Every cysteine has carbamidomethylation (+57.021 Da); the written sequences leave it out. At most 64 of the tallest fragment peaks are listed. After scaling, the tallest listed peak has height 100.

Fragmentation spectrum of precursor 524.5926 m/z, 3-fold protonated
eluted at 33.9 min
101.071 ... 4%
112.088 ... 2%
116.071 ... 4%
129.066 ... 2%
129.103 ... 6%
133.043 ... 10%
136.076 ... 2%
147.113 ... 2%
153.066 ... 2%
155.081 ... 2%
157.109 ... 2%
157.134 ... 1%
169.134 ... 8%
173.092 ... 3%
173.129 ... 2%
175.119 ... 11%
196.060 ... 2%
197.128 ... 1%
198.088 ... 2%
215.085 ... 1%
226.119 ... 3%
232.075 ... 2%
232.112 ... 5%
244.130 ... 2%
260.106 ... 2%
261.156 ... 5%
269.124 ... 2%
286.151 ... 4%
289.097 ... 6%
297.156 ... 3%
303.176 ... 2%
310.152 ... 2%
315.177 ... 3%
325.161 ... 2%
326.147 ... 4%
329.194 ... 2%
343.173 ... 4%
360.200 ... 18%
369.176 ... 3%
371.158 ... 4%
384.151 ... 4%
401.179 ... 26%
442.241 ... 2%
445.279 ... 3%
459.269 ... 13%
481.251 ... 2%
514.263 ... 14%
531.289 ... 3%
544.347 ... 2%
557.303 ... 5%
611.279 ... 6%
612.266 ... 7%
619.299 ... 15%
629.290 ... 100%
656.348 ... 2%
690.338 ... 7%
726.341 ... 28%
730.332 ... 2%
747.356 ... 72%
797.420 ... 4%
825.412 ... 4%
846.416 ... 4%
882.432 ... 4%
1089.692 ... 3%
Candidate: REDIDPVGACVGQR
Estimated probability: 0.99
PTMs: only the fixed ones
Formula: C63H106N22O23S
Calculated monoisotopic mass: 1570.7522 Da
Explained intensity: 83%
Backbone bonds with an ion: 12 of 13
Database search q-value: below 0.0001
Protein match: Transcription termination/antitermination protein NusA (nusA, A0A0B7GWF1)
Observed mass: 1570.756 Da
Labelled peaks:
- 101.071: imm Q
- 112.088: imm R-NH3
- 129.066: internal GA
- 133.043: imm C(cam)
- 157.109: y1-H2O
- 169.134: internal PV-CO
- 175.119: y1
- 197.128: internal PV
- 232.075: internal AC
- 232.112: internal CV-CO
- 260.106: internal CV
- 269.124: b2-NH3
- 286.151: b2
- 289.097: internal GAC
- 303.176: y2
- 310.152: y5++
- 343.173: y3-NH3
- 360.200: y3
- 369.176: internal DPVG
- 384.151: b3-NH3
- 401.179: b3
- 442.241: y4-NH3
- 459.269: y4
- 514.263: b4
- 611.279: b5-H2O
- 612.266: b5-NH3
- 619.299: y5
- 629.290: b5
- 690.338: y6
- 726.341: b6
- 730.332: y7-NH3
- 747.356: y7
- 797.420: a7
- 825.412: b7
- 882.432: b8

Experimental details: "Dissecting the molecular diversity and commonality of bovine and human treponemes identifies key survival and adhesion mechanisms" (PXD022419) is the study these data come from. Recorded for this sample: material: cell pellet. The proteins underwent trypsin digestion. Run on Q Exactive.